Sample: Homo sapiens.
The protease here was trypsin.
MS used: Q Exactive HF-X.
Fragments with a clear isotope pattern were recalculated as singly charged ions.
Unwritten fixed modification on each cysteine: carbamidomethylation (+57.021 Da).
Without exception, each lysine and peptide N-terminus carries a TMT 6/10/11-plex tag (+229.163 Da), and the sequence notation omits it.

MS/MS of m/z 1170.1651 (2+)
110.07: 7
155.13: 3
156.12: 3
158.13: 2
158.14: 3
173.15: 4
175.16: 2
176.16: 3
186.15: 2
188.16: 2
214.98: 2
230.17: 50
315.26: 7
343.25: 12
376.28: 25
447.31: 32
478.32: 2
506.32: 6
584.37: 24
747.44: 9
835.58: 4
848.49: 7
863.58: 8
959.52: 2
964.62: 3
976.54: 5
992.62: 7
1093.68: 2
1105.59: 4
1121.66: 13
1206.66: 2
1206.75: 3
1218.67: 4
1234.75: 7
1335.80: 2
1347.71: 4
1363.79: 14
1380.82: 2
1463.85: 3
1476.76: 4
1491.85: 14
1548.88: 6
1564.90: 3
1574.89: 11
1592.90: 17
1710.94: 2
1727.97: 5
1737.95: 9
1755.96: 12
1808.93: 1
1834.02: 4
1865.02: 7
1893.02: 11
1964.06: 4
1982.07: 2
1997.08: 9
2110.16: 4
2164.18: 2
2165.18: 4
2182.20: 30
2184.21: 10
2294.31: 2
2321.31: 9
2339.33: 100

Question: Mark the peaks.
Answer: 110.07 H immonium, 230.17 tag ion, 315.26 a1, 343.25 b1, 376.28 y1, 447.31 y2, 478.32 a2, 506.32 b2, 584.37 y3, 747.44 y4, 835.58 a3, 848.49 y5, 863.58 b3, 959.52 y6-NH3, 964.62 a4, 976.54 y6, 992.62 b4, 1105.59 y7, 1121.66 b5, 1206.75 a6, 1218.67 y8, 1234.75 b6, 1335.80 a7, 1347.71 y9, 1363.79 b7, 1463.85 a8, 1476.76 y10, 1491.85 b8, 1564.90 a9, 1574.89 b9-H2O, 1592.90 b9, 1727.97 a10, 1737.95 b10-H2O, 1755.96 b10, 1834.02 y11, 1865.02 a11, 1893.02 b11, 1964.06 b12, 1997.08 y12, 2339.33 parent

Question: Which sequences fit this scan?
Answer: LYKEELEQTYHAK (prob. 99%)